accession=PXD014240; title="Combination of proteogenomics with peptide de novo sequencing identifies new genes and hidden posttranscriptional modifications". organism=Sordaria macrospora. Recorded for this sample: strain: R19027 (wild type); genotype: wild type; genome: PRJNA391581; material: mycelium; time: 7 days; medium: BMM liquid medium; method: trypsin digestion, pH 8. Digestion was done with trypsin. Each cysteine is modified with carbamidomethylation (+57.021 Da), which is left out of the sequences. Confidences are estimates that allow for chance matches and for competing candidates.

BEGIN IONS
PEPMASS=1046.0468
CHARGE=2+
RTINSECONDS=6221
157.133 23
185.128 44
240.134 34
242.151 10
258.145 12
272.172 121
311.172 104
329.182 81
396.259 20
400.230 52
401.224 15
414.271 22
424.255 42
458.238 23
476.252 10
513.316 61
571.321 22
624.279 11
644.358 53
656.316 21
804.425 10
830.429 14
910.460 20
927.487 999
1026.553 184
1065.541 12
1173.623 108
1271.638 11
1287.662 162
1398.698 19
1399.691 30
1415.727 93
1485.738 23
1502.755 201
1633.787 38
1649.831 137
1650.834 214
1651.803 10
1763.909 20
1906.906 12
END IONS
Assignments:
  927.487 y7
  1650.834 y13 M+1
  1502.755 y12
  1026.553 y8
  1287.662 y10
  1649.831 y13
  272.172 y2
  1173.623 y9
  311.172 b4-H2O
  1415.727 y11
  329.182 b4
  513.316 y4
  644.358 y5
  400.230 y3
  185.128 b2
  424.255 b5-H2O
  240.134 int(LGS-H2O)
  1399.691 y11-NH3 M+1
  157.133 a2
  1485.738 y12-NH3
  458.238 int(NFVP)
  571.321 b6-H2O
  910.460 y7-NH3
  1398.698 y11-NH3
  830.429 y6
  258.145 int(LGS)
  1065.541 b10
  242.151 b3
  476.252 int(IFSQ)
  804.425 b8
Proposed sequence: ALGSIFSQNFVPWMLQPR, probability 0.99
Formula: C98H147N25O24S
Backbone bonds with an ion: 15 of 17
Observed mass: 2090.079 Da